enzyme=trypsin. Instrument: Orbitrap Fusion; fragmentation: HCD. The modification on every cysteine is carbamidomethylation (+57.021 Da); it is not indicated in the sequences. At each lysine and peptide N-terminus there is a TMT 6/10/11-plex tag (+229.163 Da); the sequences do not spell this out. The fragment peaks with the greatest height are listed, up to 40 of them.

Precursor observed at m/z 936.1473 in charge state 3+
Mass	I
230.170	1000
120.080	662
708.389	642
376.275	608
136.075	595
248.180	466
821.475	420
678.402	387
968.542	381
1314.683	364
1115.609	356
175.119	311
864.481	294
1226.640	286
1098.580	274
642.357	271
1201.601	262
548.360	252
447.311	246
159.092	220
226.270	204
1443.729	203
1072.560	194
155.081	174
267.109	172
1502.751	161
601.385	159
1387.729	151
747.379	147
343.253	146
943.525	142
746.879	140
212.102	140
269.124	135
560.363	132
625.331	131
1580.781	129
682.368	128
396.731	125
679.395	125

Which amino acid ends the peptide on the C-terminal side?
R, arginine.

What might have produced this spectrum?
LYTAWAYQHELEETTVPEIQR
P(correct): 99%
Other contenders: none

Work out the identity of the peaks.
136.075 -> immonium Y; 159.092 -> immonium W; 175.119 -> y1; 230.170 -> cleaved tag; 343.253 -> b1; 625.331 -> y5-NH3; 642.357 -> y5; 678.402 -> b4; 746.879 -> b10++; 747.379 -> b10++ M+1; 864.481 -> b5; 943.525 -> y8; 1072.560 -> y9; 1098.580 -> b7; 1201.601 -> y10; 1226.640 -> b8; 1314.683 -> y11; 1443.729 -> y12; 1580.781 -> y13

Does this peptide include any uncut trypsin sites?
It has none.